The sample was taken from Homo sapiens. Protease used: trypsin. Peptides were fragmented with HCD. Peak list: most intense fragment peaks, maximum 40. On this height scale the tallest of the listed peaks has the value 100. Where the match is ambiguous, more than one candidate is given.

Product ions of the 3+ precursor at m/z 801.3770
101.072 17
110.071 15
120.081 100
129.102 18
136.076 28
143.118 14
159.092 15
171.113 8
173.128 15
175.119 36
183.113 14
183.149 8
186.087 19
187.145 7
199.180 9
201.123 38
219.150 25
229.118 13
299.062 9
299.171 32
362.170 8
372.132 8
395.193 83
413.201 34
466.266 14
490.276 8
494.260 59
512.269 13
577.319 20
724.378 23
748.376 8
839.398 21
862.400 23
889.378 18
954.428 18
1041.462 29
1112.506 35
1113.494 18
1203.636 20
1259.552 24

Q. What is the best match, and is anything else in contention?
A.
  (-17.03)-QTVTVLPGGC(+57.02)FFASDDSFAMIR - 0.99

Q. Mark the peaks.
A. {"175.12": "y1", "490.28": "y4", "724.38": "y6", "839.40": "y7", "954.43": "y8", "1041.46": "y9", "1112.51": "y10", "1259.55": "y11", "889.38": "y16++", "413.20": "b4", "512.27": "b5", "395.19": "b4-H2O", "494.26": "b5-H2O", "173.13": "int. TV-CO", "183.11": "int. TV-H2O", "201.12": "int. TV", "372.13": "int. PGGC(+57.02)", "101.07": "imm(Q)", "120.08": "imm(F)"}

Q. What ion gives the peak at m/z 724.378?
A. mz=724.378; ion=y6; description=the last 6 residues (SFAMIR), charge 1+

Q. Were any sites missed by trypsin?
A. It has none.

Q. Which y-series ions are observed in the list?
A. y1, y4, y6, y7, y8, y9, y10, y11 and y16.

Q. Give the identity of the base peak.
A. The annotation at m/z 120.081 is imm(F), which stands for the immonium ion of phenylalanine.